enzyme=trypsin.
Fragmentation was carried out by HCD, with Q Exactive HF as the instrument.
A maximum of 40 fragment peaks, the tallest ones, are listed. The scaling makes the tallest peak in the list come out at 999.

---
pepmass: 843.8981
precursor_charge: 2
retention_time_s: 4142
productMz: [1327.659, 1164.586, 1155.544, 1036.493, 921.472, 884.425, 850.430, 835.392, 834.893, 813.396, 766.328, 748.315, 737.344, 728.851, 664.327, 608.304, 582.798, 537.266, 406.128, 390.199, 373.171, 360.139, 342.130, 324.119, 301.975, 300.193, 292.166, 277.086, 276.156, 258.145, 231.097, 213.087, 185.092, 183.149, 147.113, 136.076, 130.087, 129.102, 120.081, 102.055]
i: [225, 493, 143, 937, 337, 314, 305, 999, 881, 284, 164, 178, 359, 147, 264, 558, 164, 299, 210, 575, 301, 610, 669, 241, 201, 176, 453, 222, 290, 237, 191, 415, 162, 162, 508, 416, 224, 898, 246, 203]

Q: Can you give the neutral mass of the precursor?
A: That works out to 1685.782 Da: (m/z − 1.00728) × 2.

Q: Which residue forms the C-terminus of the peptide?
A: K = lysine.

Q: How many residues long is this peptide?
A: 14 residues.

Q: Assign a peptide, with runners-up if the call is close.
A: ETEYKDALEAFNEK
ID confidence: confident, 99%

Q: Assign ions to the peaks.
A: {"147.113": "y1", "276.156": "y2", "390.199": "y3", "537.266": "y4", "608.304": "y5", "737.344": "y6", "850.430": "y7", "921.472": "y8", "1036.493": "y9", "1164.586": "y10", "582.798": "y10^2", "1327.659": "y11", "664.327": "y11^2", "728.851": "y12^2", "231.097": "b2", "360.139": "b3", "766.328": "b6", "129.102": "y1-H2O", "130.087": "y1-NH3", "258.145": "y2-H2O", "373.171": "y3-NH3", "213.087": "b2-H2O", "342.130": "b3-H2O", "748.315": "b6-H2O", "102.055": "a1", "834.893": "p-H2O^2", "292.166": "internal YK", "120.081": "F immonium", "136.076": "Y immonium", "835.392": "p-H2O^2 M+1"}